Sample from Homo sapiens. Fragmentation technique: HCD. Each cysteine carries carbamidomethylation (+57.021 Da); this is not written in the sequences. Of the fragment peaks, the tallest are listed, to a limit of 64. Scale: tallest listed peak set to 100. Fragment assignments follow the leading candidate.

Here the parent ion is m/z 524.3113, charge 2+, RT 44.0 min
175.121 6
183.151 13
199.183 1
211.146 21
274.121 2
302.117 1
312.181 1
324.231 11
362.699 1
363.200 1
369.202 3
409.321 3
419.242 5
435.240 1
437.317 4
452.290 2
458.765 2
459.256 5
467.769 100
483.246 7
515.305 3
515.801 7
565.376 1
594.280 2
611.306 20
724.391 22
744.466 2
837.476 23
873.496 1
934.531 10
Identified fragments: y1 = 175.121; a2 = 183.151; b2 = 211.146; y2 = 312.181; b3 = 324.231; y6^2+ = 362.699; y3 = 369.202; a4 = 409.321; y7^2+ = 419.242; b4 = 437.317; internal PLIQ = 452.290; y8-NH3^2+ = 459.256; y8^2+ = 467.769; y4 = 483.246; parent-H2O^2+ = 515.305; parent-NH3^2+ = 515.801; b5 = 565.376; y5-NH3 = 594.280; y5 = 611.306; y6 = 724.391; y7 = 837.476; b8 = 873.496; y8 = 934.531
Candidate sequences:
#1 IPLIQNGHR (prob. 99%)
Modified residues: none | Elemental formula: C46H78N16O12 | Monoisotopic mass: 1046.5985 Da | Precursor mass error: +9.1 ppm | Protein match: G-patch domain and KOW motifs-containing protein (GPKOW, Q92917) | Position in protein: 71-79 | Protein's organism: Homo sapiens | Measured neutral mass: 1046.608 Da